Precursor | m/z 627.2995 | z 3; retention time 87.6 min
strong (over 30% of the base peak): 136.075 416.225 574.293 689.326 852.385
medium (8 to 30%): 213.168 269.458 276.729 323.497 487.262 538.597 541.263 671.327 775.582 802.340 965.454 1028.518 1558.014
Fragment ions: 416.225 y4, 487.262 y5, 574.293 y6, 689.326 y7, 852.385 y8, 541.263 b6, 802.340 b8, 1028.518 b10, 136.075 Imm-Y
Candidate: DPASGIC[Carbamidomethyl]TLLYDSAPSGR - 90%
Elemental formula: C79H126N22O29S
Calculated mass: 1878.8782 Da
Precursor error: -0.8 ppm
Intensity explained: 72%
Bond coverage: 7 of 17
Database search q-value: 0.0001
Organism: Rattus norvegicus
Neutral mass: 1878.877 Da

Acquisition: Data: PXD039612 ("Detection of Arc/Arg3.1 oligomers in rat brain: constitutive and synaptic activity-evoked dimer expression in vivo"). Source organism: Rattus norvegicus. The study asks whether Arc/Arg3.1 forms oligomers in mammalian brain, using in situ crosslinking, Arc immunoprecipitation and SDS-PAGE. Gel bands matching Arc monomer, dimer or oligomer sizes were excised and analysed by LC-MS/MS to confirm Arc in them. Dentate gyrus tissue after LTP induction in rats was compared with contralateral control tissue by immunoblotting. The protease used was trypsin. The spectra come from Orbitrap Exploris 480, and fragmentation was by HCD.